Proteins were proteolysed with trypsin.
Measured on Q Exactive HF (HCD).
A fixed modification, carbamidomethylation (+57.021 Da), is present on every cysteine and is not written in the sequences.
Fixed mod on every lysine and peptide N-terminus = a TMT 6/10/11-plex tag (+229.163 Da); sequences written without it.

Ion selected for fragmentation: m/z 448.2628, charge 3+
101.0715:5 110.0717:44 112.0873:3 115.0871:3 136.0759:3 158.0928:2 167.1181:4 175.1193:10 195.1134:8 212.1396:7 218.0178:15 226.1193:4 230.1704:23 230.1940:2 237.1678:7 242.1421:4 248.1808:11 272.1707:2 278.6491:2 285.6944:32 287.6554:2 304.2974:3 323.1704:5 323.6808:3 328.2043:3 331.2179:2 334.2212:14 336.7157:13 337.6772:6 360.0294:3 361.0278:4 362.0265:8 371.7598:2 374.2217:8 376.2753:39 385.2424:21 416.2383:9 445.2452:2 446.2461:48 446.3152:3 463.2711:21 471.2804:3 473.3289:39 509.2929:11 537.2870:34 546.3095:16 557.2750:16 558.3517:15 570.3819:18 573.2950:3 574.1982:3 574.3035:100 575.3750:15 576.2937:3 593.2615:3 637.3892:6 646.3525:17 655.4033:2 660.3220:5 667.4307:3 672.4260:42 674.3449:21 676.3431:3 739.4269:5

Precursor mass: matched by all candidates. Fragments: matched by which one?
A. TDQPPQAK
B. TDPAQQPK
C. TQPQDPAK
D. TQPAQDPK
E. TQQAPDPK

Answer A: TDQPPQAK. Totals of matched b and y ions: 8 for A, 5 for B, 2 for C, 4 for D and 4 for E.

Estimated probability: 99%
Ion assignments:
m/z 101.0715: Q immonium
m/z 167.1181: PP-CO internal
m/z 195.1134: PP internal
m/z 226.1193: QP internal
m/z 230.1704: cleaved tag
m/z 323.1704: QPP internal
m/z 328.2043: y4-NH3²⁺
m/z 331.2179: b1
m/z 336.7157: y4²⁺
m/z 376.2753: y1
m/z 385.2424: y5²⁺
m/z 446.2461: b2
m/z 546.3095: a3
m/z 557.2750: b3-NH3
m/z 574.3035: b3
m/z 575.3750: y3
m/z 655.4033: y4-NH3
m/z 672.4260: y4